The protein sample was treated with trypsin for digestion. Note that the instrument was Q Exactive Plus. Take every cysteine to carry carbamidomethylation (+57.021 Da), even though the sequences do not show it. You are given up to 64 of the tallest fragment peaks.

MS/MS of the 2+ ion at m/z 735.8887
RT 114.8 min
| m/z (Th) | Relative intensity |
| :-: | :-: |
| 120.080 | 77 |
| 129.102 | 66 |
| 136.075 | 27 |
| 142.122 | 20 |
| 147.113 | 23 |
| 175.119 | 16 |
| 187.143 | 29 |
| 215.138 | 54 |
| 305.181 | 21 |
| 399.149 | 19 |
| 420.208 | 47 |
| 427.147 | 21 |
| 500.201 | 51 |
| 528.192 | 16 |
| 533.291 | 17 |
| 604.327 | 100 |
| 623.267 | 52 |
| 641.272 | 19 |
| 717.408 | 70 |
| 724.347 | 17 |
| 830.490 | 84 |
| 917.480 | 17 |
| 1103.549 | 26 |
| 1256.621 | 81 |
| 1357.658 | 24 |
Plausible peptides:
- ITDN[Ammonia-loss]DVLIAIDSAK (0.70)
Neutral mass: 1469.763 Da
Peak annotations:
129.102: y1-H2O
147.113: y1
187.143: a2
215.138: b2
305.181: y3
420.208: y4
427.147: internal DN[Ammonia-loss]DV
533.291: y5
604.327: y6
623.267: b6-H2O
641.272: b6
717.408: y7
830.490: y8
1256.621: y12
1357.658: y13